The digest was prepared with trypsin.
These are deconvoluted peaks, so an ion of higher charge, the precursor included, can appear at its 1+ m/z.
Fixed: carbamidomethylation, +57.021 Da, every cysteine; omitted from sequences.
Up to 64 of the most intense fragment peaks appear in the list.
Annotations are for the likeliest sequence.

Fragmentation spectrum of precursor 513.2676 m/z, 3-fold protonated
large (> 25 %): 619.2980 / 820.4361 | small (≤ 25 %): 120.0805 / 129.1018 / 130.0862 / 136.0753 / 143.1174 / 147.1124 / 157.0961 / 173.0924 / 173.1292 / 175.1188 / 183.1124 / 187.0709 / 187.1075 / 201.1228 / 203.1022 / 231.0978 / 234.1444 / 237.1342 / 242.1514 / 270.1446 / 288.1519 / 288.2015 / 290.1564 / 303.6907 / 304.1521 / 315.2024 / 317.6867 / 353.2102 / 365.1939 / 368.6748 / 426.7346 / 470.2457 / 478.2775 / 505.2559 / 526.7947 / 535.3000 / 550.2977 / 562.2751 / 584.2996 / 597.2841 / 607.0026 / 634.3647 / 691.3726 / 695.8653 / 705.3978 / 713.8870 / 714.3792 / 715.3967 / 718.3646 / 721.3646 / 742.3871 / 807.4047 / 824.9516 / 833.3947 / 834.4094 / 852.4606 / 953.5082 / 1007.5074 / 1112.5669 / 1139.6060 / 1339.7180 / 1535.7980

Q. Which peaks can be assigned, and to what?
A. y1 = 175.12, y2 = 288.20, y4 = 505.26, y5 = 562.28, y6 = 619.30, y7 = 718.36, y8 = 833.39, b2 = 237.13, b3 = 365.19, b4 = 478.28, b5 = 535.30, b6 = 634.36, b6^2 = 317.69, b7 = 705.40, b7^2 = 353.21, b8 = 820.44, internal-GV-CO = 129.10, internal-GV = 157.10, internal-AD = 187.07, internal-QL = 242.15

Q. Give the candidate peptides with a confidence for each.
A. VHQLGVADVGGGCLR
Certainty: 99%

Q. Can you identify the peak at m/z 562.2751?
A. The peak at m/z 562.2751 comes from y5, that is, the last 5 residues (GGCLR), charge 1+.